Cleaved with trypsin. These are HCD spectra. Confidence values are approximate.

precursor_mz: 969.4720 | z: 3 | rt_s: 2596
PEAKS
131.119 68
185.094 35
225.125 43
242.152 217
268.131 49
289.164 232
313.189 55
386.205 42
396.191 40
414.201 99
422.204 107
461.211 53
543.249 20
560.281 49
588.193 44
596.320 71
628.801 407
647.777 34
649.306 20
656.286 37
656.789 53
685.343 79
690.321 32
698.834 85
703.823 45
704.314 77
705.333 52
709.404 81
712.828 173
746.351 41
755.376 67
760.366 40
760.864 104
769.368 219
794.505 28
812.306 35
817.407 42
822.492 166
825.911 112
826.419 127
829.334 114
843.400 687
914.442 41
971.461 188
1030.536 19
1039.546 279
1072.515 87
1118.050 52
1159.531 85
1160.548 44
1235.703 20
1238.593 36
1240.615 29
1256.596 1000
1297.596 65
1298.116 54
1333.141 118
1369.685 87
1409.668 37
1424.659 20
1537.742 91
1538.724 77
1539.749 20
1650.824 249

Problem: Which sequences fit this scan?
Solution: LQADDNGDPGRN(deam)GLLLPSTGAPGEVGDNR [99%]

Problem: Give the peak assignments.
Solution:
185.09	internal PS
225.13	b2-NH3
242.15	b2
289.16	y2
313.19	b3
414.20	internal PSTGA
422.20	y8 2+
461.21	y4
543.25	b5
560.28	y5
596.32	internal PGRN(deam)GL
628.80	y13 2+
647.78	b13-NH3 2+
656.29	b13 2+
656.79	b13 2+ isotope
685.34	y14 2+
703.82	b14-H2O 2+
704.31	b14-NH3 2+
712.83	b14 2+
746.35	y7
760.37	b15-H2O 2+
760.86	b15-NH3 2+
769.37	b15 2+
812.31	b8-NH3
817.41	b16-NH3 2+
825.91	b16 2+
826.42	b16 2+ isotope
829.33	b8
843.40	y8
914.44	y9
971.46	y10
1030.54	y21-H2O 2+
1039.55	y21 2+
1072.52	y11
1159.53	y12
1238.59	y13-H2O
1256.60	y13
1297.60	y26 2+
1333.14	y27 2+
1369.69	y14
1424.66	b14
1537.74	b15
1650.82	b16

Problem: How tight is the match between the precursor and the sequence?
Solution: Compared with the calculated m/z (969.4673), the error amounts to +4.8 ppm.